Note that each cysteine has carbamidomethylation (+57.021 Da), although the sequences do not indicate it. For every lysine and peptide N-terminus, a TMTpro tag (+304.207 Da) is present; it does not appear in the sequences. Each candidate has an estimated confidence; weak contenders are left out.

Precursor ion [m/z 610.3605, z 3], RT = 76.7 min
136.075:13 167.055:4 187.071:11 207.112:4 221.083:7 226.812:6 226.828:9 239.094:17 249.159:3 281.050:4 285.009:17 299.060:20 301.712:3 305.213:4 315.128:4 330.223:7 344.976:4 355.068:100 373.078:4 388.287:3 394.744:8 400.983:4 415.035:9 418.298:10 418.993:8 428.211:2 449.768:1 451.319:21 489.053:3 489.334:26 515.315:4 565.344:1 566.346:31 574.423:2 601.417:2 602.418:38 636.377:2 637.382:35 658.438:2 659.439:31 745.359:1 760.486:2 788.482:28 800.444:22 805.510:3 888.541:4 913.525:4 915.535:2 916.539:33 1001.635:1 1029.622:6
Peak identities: 451.319 [y1], 566.346 [y2], 637.382 [y3], 800.444 [y4], 913.525 [y5], 418.298 [b1], 489.334 [b2], 602.418 [b3], 659.439 [b4], 788.482 [b5], 916.539 [b6], 1029.622 [b7], 574.423 [a3], 760.486 [a5], 888.541 [a6], 1001.635 [a7], 187.071 [internal GE], 315.128 [internal GEQ], 428.211 [internal LGEQ], 136.075 [Imm-Y], 305.213 [whole tag]
Potential peptides:
1) LALGEQLYADK [99%]
PTMs: only the fixed ones
Chemical formula: C71[13C]14H139N15[15N]4O24
Mass error: +0.3 ppm
Residues whose order the peaks leave open: none

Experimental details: The protease here was trypsin. Mass spectrometer: Orbitrap Fusion Lumos.